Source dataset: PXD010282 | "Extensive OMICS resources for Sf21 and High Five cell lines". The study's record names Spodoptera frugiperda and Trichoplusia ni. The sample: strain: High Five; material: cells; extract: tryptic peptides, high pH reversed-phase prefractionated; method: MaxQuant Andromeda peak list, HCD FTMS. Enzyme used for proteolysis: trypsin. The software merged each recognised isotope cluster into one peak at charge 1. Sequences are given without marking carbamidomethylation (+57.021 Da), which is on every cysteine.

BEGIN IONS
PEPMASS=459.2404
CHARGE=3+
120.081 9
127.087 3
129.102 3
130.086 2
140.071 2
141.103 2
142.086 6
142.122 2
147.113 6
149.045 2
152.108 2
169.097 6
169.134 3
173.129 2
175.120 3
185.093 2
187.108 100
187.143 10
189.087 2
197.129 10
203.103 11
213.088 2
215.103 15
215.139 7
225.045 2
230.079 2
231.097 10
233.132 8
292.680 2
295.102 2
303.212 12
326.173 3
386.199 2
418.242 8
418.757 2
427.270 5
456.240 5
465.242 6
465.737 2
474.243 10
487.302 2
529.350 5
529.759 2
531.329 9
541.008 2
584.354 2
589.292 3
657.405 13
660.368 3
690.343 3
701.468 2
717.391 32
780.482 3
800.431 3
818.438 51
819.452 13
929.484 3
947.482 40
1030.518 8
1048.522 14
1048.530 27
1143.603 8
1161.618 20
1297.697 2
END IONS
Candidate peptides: {"DVLTETGEIDRK": "very high"}
Intensity explained: 73%
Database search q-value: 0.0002
Protein: Bifunctional coenzyme A synthase (LOC113499988, A0A7E5W6Z1)
Position in protein: 387-398
Order taken from the database: D1-V2
Identified fragments:
* 129.102 = y1-H2O
* 130.086 = y1-NH3
* 147.113 = y1
* 187.108 = a2
* 187.143 = internal LT-CO
* 197.129 = internal LT-H2O
* 203.103 = internal TE-CO
* 213.088 = internal TE-H2O
* 215.103 = b2
* 215.139 = internal LT
* 231.097 = internal TE
* 303.212 = y2
* 418.242 = y3
* 465.242 = y8-H2O++
* 474.243 = y8++
* 531.329 = y4
* 660.368 = y5
* 717.391 = y6
* 800.431 = y7-H2O
* 818.438 = y7
* 947.482 = y8
* 1030.518 = y9-H2O
* 1048.530 = y9
* 1143.603 = y10-H2O
* 1161.618 = y10